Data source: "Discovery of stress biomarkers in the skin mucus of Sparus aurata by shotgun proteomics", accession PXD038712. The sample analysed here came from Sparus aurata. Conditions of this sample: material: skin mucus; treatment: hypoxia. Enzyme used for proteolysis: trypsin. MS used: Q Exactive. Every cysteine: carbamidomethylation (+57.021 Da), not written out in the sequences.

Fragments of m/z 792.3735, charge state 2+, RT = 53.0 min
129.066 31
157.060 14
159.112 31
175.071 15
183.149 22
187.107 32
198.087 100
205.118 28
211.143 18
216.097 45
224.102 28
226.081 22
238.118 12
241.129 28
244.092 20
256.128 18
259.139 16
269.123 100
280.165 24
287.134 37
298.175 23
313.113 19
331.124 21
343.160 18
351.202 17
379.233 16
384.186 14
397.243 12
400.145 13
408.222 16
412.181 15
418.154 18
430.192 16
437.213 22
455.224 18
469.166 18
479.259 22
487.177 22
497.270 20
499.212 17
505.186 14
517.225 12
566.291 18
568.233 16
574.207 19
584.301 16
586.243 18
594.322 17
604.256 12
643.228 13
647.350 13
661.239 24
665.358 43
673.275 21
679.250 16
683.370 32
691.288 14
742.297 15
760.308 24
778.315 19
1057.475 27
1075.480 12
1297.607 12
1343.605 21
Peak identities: 205.118 = y2 +VS | 1297.607 = y14 | 129.066 = b2 +GA | 216.097 = b3 +S | 287.134 = b4 +A | 384.186 = b5 +P | 497.270 = b6 +L | 584.301 = b7 +S | 683.370 = b8 +V | 187.107 = y2-H2O | 198.087 = b3-H2O | 269.123 = b4-H2O | 479.259 = b6-H2O | 566.291 = b7-H2O | 665.358 = b8-H2O | 259.139 = a4 | 238.118 = SAP-H2O internal | 256.128 = SAP internal | 280.165 = PLS-H2O internal | 298.175 = PLS internal | 397.243 = PLSV internal
Rank 1: GASAPLSVSSSSSSSSVS [fairly high, 90%]
Monoisotopic mass: 1582.7322 Da; Explained intensity: 45%; Cleavages seen: 8 of 17; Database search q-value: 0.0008; Stretches of unproven order: G1-A2, V17-S18